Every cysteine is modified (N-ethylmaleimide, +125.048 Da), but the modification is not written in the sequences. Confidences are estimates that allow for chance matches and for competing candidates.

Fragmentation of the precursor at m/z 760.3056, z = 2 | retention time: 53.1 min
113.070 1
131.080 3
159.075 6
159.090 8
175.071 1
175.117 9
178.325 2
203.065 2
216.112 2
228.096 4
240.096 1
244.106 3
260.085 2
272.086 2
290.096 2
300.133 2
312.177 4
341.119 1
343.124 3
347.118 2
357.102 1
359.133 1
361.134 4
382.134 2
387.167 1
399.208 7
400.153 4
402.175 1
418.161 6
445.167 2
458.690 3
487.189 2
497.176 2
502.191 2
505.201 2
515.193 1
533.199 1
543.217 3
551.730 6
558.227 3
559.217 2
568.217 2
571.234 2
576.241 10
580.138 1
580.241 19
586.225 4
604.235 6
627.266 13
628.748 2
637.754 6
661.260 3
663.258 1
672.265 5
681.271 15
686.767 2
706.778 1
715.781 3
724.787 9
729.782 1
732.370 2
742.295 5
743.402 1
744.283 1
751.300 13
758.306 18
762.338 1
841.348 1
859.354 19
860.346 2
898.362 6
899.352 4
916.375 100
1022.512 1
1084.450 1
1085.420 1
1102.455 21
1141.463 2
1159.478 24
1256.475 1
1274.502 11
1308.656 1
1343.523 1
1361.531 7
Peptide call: ASSDGWGTMCSHR, probability 0.99
Modifications: only the fixed ones | Molecular formula: C61H90N20O22S2 | Theoretical neutral mass: 1518.5980 Da | Explained intensity: 87% | Bonds covered: 12 of 12 | Specificity: one end was not made by the enzyme
Labelled peaks:
131.08,a_2
159.08,b_2
159.09,W immonium
175.07,int. SS
175.12,y_1
203.07,int. SD
216.11,int. GW-28
228.10,b_3-18
244.11,int. GW
260.09,int. SDG
272.09,int. SSD-18
290.10,int. SSD
312.18,y_2
343.12,b_4-18
347.12,int. SSDG
359.13,int. DGW
361.13,b_4
399.21,y_3
402.18,int. GWGT
458.69,y_7^2
543.22,y_8-17^2
551.73,y_8^2
571.23,y_9-18^2
576.24,a_6
580.24,y_9^2
586.23,b_6-18
604.24,b_6
627.27,y_4
628.75,y_10-18^2
637.75,y_10^2
661.26,b_7
672.27,y_11-18^2
681.27,y_11^2
715.78,y_12-18^2
724.79,y_12^2
751.30,precursor-18^2
758.31,y_5
841.35,y_6-18
859.35,y_6
898.36,y_7-18
899.35,y_7-17
916.38,y_7
1084.45,y_8-18
1085.42,y_8-17
1102.46,y_8
1141.46,y_9-18
1159.48,y_9
1274.50,y_10
1343.52,y_11-18
1361.53,y_11

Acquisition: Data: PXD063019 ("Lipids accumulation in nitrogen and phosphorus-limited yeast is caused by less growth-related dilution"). Species in the dataset: Yarrowia lipolytica and Rhodotorula toruloides. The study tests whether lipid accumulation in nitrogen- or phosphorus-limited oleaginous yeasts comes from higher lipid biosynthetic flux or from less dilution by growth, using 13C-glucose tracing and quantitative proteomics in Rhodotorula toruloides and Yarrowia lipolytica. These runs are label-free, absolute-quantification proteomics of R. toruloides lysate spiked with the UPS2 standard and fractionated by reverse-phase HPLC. The sample: strain: IFO0880; material: cells; method: label-free data-dependent acquisition, Orbitrap Fusion Lumos. The sample was digested using trypsin. The technique used to fragment the peptides was HCD.